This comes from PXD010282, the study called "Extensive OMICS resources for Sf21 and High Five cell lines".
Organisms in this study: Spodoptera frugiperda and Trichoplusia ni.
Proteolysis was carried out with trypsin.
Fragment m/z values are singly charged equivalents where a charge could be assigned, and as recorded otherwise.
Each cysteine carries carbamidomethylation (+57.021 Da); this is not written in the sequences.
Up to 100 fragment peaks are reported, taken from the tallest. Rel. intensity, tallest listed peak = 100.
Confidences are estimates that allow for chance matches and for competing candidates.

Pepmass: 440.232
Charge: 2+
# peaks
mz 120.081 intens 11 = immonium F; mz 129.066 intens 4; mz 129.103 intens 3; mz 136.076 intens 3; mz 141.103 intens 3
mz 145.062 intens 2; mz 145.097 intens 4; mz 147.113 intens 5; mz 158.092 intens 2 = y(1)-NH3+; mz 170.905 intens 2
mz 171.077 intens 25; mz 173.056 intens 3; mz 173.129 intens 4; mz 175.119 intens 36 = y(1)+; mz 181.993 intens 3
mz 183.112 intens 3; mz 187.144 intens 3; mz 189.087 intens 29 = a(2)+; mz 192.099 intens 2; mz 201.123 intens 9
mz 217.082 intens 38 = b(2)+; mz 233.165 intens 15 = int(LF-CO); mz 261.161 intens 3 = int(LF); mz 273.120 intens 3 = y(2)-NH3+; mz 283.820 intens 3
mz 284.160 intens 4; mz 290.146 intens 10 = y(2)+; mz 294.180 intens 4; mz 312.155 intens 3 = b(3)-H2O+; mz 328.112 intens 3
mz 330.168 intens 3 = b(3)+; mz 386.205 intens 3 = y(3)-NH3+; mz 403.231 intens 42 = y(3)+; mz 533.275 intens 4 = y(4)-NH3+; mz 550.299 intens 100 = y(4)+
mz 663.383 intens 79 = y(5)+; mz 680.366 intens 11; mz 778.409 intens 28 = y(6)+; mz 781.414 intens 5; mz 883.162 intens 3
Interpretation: TDLFIDR
Estimated confidence: 99%
Modified residues: none
Theoretical neutral mass: 878.4498 Da
Matched intensity: 79%
Bond coverage: 6 of 6
Order not shown by the fragments: none